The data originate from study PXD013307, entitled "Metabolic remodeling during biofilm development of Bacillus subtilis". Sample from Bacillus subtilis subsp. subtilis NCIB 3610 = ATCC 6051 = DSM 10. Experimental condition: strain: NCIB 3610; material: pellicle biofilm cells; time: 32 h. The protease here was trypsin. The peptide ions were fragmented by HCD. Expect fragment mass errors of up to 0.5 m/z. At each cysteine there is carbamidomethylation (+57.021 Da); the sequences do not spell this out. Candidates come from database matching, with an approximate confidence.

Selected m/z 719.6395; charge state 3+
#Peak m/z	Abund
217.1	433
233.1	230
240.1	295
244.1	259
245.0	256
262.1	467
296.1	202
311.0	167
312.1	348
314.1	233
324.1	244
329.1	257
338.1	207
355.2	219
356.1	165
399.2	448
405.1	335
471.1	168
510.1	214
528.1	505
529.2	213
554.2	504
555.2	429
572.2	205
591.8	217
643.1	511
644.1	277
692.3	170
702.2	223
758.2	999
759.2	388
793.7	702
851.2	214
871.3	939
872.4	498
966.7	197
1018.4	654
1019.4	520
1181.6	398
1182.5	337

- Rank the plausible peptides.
  QAEQDPFCYFIDDEHSR
Assignment confidence: high
Other contenders: none

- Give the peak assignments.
  244.1  y2-H2O
262.1  y2
311.0  b3-H2O
329.1  b3
399.2  y3
510.1  y8++ or y4-H2O
528.1  y4
529.2  y4 isotope
554.2  b5-H2O
572.2  b5
643.1  y5
644.1  y5 isotope
758.2  y6
759.2  y6 isotope
793.7  y12++
851.2  y13++
871.3  y7
872.4  y7 isotope
1018.4  y8
1019.4  y8 isotope
1181.6  y9
1182.5  y9 isotope

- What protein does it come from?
  Probable D-serine dehydratase (dsdA, P54555), residues 225 to 241.

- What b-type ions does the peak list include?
  b3 and b5.

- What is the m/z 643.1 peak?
  The peak at m/z 643.1 is y5: the last 5 residues (DEHSR), charge 1+.